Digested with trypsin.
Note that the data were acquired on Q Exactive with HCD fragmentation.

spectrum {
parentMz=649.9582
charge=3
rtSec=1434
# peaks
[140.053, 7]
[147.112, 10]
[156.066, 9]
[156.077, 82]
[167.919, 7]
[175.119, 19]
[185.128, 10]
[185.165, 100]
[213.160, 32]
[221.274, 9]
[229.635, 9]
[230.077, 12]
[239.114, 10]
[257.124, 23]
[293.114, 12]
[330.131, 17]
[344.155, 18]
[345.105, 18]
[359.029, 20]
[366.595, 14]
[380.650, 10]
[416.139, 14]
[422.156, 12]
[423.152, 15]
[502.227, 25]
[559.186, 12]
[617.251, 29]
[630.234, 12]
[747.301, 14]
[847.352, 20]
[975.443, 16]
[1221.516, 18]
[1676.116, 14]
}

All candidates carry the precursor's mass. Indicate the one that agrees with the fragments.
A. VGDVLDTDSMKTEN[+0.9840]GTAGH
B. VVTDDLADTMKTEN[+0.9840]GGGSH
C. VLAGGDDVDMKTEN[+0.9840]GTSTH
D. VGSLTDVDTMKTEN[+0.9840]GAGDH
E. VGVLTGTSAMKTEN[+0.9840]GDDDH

Final answer: C, VLAGGDDVDMKTEN[+0.9840]GTSTH.

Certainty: almost certain
Ions assigned:
156.077: y(1)
185.128: internal LA
185.165: a(2)
213.160: b(2)
230.077: internal GGD
239.114: y(2)-H2O
257.124: y(2)
330.131: internal DDV
344.155: y(3)
345.105: internal GGDD
502.227: y(5)
617.251: y(6)
847.352: y(8)
975.443: y(9)
1221.516: y(11)